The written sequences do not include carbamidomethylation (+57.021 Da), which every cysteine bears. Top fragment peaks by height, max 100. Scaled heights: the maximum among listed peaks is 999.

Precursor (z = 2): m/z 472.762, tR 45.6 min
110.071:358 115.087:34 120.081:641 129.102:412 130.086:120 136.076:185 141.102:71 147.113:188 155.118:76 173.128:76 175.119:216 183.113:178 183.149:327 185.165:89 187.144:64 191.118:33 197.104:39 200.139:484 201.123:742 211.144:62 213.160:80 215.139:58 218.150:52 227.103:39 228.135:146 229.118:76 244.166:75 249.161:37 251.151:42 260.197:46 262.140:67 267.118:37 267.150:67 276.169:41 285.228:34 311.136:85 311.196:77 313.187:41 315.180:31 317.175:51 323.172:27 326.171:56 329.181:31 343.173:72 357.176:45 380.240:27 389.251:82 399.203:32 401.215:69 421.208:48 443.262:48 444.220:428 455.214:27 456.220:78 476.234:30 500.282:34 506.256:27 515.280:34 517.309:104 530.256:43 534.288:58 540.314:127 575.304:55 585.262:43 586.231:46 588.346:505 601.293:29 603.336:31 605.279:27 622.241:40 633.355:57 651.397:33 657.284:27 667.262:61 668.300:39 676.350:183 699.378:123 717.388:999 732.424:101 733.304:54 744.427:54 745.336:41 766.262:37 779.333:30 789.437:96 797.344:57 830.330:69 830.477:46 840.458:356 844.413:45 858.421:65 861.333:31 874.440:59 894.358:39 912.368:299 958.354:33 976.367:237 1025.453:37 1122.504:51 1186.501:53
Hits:
* NLEAQITR (confident)
PTMs: none | Cleavages seen: 7 of 7 | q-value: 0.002 | Observed mass: 943.509 Da | Residues whose order the peaks leave open: none
What each peak is:
| m/z | ion |
|---|---|
| 717.39 | y6 |
| 588.35 | y5 |
| 200.14 | a2 |
| 175.12 | y1 |
| 228.14 | b2 |
| 699.38 | y6-H2O |
| 517.31 | y4 |
| 389.25 | y3 |
| 830.48 | y7 |
| 357.18 | b3 |
| 276.17 | y2 |
| 313.19 | int AQI |
| 500.28 | y4-NH3 |
| 329.18 | a3 |

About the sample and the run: Protease: trypsin. Note that the instrument was Orbitrap Exploris 480.